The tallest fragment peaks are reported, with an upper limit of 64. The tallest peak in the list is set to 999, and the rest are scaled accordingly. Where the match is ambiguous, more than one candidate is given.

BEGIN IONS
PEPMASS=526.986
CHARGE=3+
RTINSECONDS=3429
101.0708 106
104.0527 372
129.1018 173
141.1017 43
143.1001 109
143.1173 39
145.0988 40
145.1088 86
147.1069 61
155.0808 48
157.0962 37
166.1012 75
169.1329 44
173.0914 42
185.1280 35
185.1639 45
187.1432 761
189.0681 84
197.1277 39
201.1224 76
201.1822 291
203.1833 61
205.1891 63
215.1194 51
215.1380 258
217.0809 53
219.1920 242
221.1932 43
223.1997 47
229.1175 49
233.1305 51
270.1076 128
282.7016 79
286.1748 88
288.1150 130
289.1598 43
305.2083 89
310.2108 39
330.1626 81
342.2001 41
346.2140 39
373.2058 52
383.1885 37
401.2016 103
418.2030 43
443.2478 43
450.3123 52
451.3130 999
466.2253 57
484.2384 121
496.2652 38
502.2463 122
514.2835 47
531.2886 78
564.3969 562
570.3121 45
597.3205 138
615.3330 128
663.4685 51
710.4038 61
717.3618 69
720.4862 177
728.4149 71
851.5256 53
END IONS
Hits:
- TLATDILMGVLK[iTRAQ8plex], probability 99%
Molecular formula: C64[13C]7H127N16[15N]O20S
Precursor neutral mass: 1577.936 Da
Order not fixed by the main ion series: T1-L2, T4-D5
Fragment matches: 104.0527 = Imm-M; 129.1018 = internal-GV-CO; 155.0808 = internal-AT-H2O; 157.0962 = internal-GV; 173.0914 = internal-AT; 185.1280 = internal-LA; 187.1432 = a2+; 189.0681 = internal-MG; 197.1277 = b2-H2O+; 201.1224 = internal-DI-CO; 215.1380 = b2+; 217.0809 = internal-TD; 229.1175 = internal-DI; 270.1076 = internal-ATD-H2O; 282.7016 = y2++; 286.1748 = b3+; 288.1150 = internal-ATD; 305.2083 = whole tag; 330.1626 = internal-TDI; 342.2001 = internal-DIL; 401.2016 = internal-LATD; 443.2478 = internal-TDIL; 451.3130 = y1+; 484.2384 = b5-H2O+; 502.2463 = b5+; 564.3969 = y2+; 597.3205 = b6-H2O+; 615.3330 = b6+; 663.4685 = y3+; 710.4038 = b7-H2O+; 720.4862 = y4+; 728.4149 = b7+; 851.5256 = y5+

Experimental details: The digestion used trypsin. Acquired on Q Exactive.